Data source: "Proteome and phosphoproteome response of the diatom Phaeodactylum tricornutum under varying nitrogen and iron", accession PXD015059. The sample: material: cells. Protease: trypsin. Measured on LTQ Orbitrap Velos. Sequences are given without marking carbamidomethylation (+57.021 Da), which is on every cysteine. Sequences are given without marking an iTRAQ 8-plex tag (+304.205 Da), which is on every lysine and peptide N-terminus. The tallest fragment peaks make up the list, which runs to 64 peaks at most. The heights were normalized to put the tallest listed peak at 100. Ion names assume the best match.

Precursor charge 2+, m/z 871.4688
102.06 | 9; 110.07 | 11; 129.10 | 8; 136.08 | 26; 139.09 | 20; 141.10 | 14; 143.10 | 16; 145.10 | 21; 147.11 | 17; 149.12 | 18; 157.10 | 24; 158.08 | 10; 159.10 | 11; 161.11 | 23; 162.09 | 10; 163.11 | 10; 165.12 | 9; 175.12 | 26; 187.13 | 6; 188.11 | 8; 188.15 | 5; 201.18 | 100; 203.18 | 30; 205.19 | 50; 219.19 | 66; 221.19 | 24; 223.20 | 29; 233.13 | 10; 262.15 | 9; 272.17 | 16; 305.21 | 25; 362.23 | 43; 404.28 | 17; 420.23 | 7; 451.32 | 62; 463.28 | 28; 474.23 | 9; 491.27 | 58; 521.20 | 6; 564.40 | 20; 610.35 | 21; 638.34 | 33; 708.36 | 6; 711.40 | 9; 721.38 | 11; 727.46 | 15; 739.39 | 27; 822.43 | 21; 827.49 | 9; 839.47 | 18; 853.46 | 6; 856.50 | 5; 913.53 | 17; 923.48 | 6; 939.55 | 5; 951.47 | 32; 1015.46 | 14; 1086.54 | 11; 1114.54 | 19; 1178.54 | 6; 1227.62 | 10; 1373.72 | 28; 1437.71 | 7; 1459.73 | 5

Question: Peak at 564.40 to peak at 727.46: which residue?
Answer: Spacing 163.06 -> tyrosine (Y), residue mass 163.06.

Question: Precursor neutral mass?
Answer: Take the m/z, subtract 1.00728, multiply what remains by 2, and you get 1740.923 Da.

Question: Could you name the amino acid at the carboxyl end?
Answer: K, that is, lysine.

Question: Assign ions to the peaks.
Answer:
E immonium: 102.06
Y immonium: 136.08
tag ion: 305.21
b1: 362.23
y1: 451.32
a2: 463.28
b2: 491.27
y2: 564.40
a3: 610.35
b3: 638.34
a4: 711.40
b4-H2O: 721.38
y3: 727.46
b4: 739.39
b5-CH4SO: 822.43
y4-NH3: 839.47
y4: 856.50
b6-CH4SO: 951.47
b6: 1015.46
b7-CH4SO: 1114.54
b7: 1178.54

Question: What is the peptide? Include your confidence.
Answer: GEFTM(ox)EYLK (confident, 99%)

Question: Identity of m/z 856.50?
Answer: m/z 856.50: y4, the last 4 residues (EYLK), charge 1+.

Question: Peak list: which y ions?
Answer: y1, y2, y3 and y4.

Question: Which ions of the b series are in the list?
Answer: b1, b2, b3, b4, b6 and b7.